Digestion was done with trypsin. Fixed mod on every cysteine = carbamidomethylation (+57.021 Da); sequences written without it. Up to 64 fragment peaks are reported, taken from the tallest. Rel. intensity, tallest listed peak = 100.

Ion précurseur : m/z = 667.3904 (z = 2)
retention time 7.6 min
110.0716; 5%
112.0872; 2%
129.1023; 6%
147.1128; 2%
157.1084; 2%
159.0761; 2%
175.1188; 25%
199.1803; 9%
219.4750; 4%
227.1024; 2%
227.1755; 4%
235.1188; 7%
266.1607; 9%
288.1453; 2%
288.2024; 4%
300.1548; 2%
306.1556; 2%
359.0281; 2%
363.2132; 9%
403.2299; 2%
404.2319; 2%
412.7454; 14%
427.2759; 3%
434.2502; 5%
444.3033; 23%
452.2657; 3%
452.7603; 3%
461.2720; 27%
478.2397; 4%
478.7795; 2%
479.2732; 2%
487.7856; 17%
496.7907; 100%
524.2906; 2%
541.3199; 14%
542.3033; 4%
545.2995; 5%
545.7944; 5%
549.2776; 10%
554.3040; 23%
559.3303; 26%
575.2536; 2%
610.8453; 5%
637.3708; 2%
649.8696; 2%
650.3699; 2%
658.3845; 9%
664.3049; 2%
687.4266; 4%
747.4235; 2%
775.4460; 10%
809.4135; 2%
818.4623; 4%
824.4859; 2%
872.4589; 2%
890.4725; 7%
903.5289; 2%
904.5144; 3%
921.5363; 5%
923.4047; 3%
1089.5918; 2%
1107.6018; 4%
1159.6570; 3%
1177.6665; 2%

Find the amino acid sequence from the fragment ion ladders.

From precursor m/z 667.3904 and charge 2+, the neutral mass comes to 1332.766 Da.

In the y series, reading runs from the C-terminus and begins at water plus a proton (19.018):
y1 175.1188: +156.1010 = R
y3 444.3033: +269.1845 = a gap that fits L/I + R (order open)
y4 559.3303: +115.0270 = D
y5 687.4266: +128.0963 = K
y6 824.4859: +137.0593 = H
y7 921.5363: +97.0504 = P
y? 1107.6018: +186.0655 = a gap that fits W, or A + D, or E + G (order open)
MH+ - last y ion: 226.17 = a gap consistent with L/I + L/I

Here is the b series, read from the N-terminus and starting from a proton (1.007):
b2 227.1755: +226.1682 = a gap consistent with L/I + L/I
b? 775.4460: +548.2705 = a gap of unknown composition
b? 890.4725: +115.0265 = D
b? 1159.6570: +269.1845 = a gap that fits L/I + R (order open)
How far from the last b ion to MH+ minus water? 156.11 = R

Sequence with mass gaps: <gap 226.1682><gap 186.0655>PHKD<gap 269.1845>R.

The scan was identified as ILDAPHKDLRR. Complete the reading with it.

226.1682 Da is IL, whose residues add up to 226.168.
186.0655 Da is DA, whose residues add up to 186.064.
269.1845 Da is LR, whose residues add up to 269.185.
Total: 1332.763 Da calculated, 1332.766 Da from the precursor.

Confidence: secure
Assignments: 496.79 -> y8^2+ | 461.27 -> y7^2+ | 559.33 -> y4 | 175.12 -> y1 | 554.30 -> y9^2+ | 444.30 -> y3 | 487.79 -> y8-H2O^2+ | 412.75 -> y6^2+ | 541.32 -> y4-H2O | 775.45 -> b7 | 266.16 -> internal-HK | 363.21 -> internal-PHK | 199.18 -> a2 | 658.38 -> precursor-H2O^2+ | 890.47 -> b8 | 235.12 -> internal-PH | 110.07 -> immonium H | 434.25 -> internal-APHK | 545.30 -> y9-H2O^2+ | 921.54 -> y7 | 545.79 -> y9-NH3^2+ | 610.85 -> y10^2+ | 687.43 -> y5 | 1107.60 -> y9 | 227.18 -> b2 | 478.24 -> internal-PHKD | 542.30 -> y4-NH3 | 452.76 -> y7-NH3^2+ | 427.28 -> y3-NH3 | 1159.66 -> b10 | 904.51 -> y7-NH3 | 452.27 -> y7-H2O^2+ | 157.11 -> y1-H2O | 404.23 -> y6-NH3^2+ | 306.16 -> internal-APH | 903.53 -> y7-H2O | 1089.59 -> y9-H2O | 300.15 -> internal-LDA | 824.49 -> y6 | 747.42 -> internal-PHKDLR | 112.09 -> immonium R-NH3 | 872.46 -> b8-H2O